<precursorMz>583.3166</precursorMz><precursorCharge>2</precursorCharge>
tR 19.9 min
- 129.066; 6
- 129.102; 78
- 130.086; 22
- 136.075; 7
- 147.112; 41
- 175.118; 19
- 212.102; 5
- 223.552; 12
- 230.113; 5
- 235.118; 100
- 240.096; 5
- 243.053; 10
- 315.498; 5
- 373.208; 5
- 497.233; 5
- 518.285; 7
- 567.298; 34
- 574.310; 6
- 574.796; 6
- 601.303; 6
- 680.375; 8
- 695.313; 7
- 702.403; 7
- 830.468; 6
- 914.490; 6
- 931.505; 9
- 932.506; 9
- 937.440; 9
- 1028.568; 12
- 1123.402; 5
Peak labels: y1 +K at 147.112; y5 at 518.285; y7 +LA at 702.403; y8 +Q at 830.468; y9 +T at 931.505; y10 +P at 1028.568; b2 +HP at 235.118; y1-H2O at 129.102; y1-NH3 at 130.086; y9-NH3 at 914.490; parent-H2O(2+) at 574.310; parent-NH3(2+) at 574.796; int(TQ-H2O) at 212.102; int(TQ) at 230.113; y9 M+1 at 932.506
Proposed peptide: HPTQLANSGLK - 0.99
Modifications: none; Formula: C50H84N16O16; Calculated monoisotopic mass: 1164.6251 Da; Mass error: -5.5 ppm; Cleavages seen: 6 of 10; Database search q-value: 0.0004

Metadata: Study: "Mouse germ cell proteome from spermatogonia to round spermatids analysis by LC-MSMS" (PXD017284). The sample material stems from Mus musculus. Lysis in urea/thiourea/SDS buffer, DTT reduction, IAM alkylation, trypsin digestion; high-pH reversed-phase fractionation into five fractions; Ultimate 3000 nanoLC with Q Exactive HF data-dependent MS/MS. The sample: material: male germ cells; fraction: fraction 3. Digestion enzyme: trypsin. The mass spectrometer used was Q Exactive HF, with HCD as the fragmentation method.